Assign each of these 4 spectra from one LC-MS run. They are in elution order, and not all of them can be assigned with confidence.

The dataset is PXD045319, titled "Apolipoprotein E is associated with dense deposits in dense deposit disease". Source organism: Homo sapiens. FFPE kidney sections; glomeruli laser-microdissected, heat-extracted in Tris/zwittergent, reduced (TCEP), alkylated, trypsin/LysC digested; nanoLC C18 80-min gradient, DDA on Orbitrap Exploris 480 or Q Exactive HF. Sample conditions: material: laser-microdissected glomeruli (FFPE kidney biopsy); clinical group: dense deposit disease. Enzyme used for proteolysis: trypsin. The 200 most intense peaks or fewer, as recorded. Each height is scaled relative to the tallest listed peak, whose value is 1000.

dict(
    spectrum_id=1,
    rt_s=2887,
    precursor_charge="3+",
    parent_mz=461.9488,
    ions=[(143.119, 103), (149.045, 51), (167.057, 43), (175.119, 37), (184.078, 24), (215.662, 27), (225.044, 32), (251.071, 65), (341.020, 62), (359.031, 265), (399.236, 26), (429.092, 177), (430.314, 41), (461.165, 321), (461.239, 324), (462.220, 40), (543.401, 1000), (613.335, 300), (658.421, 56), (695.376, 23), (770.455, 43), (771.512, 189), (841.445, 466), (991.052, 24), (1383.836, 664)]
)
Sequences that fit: {"RLEVDIDIK[Methyl]IR": 0.90}
Intensity explained: 64%; Species: Homo sapiens
Interpreted peaks: y1 175.119, y3++ 215.662, b3 399.236, y3 430.314, y4 543.401, b5 613.335, y5 658.421, y6 771.512, b7 841.445, precursor 1383.836

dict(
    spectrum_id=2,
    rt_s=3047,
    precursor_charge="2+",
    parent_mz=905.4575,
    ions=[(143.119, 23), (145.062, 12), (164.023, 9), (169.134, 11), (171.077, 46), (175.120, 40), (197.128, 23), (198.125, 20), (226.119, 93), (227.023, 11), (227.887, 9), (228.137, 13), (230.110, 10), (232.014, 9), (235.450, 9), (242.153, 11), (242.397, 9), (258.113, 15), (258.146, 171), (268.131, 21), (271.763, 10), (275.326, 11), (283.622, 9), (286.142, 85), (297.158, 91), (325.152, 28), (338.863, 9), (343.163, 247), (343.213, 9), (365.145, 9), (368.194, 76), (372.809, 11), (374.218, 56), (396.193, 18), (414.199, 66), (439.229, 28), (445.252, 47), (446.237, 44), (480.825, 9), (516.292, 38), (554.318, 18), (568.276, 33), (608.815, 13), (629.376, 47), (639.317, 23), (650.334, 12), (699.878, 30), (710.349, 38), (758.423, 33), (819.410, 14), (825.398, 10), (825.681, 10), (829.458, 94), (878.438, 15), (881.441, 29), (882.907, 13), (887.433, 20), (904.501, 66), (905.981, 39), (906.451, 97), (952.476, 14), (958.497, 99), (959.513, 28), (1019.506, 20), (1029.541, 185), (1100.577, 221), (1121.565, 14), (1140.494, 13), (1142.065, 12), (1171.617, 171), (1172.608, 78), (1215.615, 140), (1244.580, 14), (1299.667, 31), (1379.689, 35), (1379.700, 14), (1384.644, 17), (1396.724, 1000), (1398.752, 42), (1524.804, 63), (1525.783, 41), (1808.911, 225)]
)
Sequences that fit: {"[Carbamidomethyl]-DLGAPQAAAEAELAAAQR": 0.70}
Interpreted peaks: a1 145.062, y1 175.120, internal-PQ-CO 198.125, internal-PQ 226.119, internal-LGA 242.153, a2 258.146, b2-H2O 268.131, b2 286.142, internal-APQ 297.158, b3-H2O 325.152, b3 343.163, internal-APQA 368.194, y3 374.218, b4-H2O 396.193, b4 414.199, y4 445.252, y5 516.292, internal-PQAAAE 568.276, y6 629.376, b6 639.317, y13++ 650.334, b7 710.349, y7 758.423, y8 829.458, y9 958.497, y10 1029.541, y11 1100.577, y12 1171.617, y13 1299.667, y14-NH3 1379.689, y14 1396.724, y16 1524.804

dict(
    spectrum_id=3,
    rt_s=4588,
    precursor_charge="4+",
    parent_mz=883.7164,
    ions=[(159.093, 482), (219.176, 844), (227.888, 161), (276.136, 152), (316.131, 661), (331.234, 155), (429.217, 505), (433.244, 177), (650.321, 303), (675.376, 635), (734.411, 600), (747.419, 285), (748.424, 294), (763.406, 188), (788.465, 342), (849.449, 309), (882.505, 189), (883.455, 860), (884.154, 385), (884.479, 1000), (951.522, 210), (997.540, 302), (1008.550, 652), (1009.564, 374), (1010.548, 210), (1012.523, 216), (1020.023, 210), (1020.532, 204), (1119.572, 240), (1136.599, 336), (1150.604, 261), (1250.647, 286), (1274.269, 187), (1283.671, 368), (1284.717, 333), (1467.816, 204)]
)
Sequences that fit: {"WELLQQM[Oxidation]NVGTRPINLEPIFQGYIDSLK[Carbamidomethyl]R": 0.30, "WELLQQM[Oxidation]NVGTRPINLEPIFQGYID[Carbamidomethyl]SLKR": 0.05}
The doubt is over which residue is modified.
Interpreted peaks, taking the likeliest candidate: imm(W) 159.093, internal-FQ 276.136, b2 316.131, b3 429.217, y5 675.376, y12++ 747.419, y6 788.465, y7 951.522, y25+++ 997.540, y8 1008.550, b17++ 1020.023, b17++ isotope 1020.532, y9-NH3 1119.572, y9 1136.599, y19-NH3++ 1150.604, y10 1283.671

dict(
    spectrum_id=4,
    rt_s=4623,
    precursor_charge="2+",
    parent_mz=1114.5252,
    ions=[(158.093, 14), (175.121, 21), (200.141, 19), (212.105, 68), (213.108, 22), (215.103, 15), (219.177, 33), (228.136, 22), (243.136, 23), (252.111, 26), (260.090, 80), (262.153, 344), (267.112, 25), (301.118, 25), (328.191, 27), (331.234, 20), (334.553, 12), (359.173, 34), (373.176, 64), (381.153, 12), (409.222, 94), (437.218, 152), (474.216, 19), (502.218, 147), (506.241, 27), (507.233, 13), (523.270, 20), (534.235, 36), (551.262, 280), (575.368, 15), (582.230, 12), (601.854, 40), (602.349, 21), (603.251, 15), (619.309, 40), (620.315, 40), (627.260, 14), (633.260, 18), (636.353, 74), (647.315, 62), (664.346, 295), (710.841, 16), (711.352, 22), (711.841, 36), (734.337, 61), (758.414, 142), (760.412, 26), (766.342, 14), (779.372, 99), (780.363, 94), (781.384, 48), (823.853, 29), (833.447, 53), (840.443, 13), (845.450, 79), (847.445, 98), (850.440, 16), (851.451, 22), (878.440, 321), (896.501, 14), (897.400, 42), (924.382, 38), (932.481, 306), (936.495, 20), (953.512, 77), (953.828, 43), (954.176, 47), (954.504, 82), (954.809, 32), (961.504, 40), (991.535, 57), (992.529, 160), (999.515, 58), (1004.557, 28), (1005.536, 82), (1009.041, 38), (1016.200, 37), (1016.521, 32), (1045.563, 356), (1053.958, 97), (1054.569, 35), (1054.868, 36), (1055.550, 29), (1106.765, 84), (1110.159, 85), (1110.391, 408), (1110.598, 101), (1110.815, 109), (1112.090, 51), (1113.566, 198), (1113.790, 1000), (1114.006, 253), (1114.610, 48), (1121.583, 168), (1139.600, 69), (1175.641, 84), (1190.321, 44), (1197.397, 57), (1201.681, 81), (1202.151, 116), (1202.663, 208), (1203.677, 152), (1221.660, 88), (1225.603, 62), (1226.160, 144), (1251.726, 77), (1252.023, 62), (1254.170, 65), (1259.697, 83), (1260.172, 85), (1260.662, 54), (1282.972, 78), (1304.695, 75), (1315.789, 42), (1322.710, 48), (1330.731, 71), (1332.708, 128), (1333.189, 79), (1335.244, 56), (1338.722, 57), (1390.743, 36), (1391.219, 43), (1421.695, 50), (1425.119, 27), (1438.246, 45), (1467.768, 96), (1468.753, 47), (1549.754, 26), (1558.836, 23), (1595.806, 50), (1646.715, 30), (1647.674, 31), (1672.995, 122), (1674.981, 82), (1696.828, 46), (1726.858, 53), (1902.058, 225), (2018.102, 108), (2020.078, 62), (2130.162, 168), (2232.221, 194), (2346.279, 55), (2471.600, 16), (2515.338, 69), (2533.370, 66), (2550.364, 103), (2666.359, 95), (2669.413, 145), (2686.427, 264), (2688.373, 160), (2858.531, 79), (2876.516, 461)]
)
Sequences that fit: {"[Carbamidomethyl]-SDLEMQYETLQEELMALK": 0.35}
Interpreted peaks: b2 260.090, y3 331.234, b3 373.176, b4 502.218, y5 575.368, b5 633.260, y7 833.447, b7 924.382, y8 961.504, y10 1175.641, y11 1304.695, y12 1467.768, y13 1595.806, y14 1726.858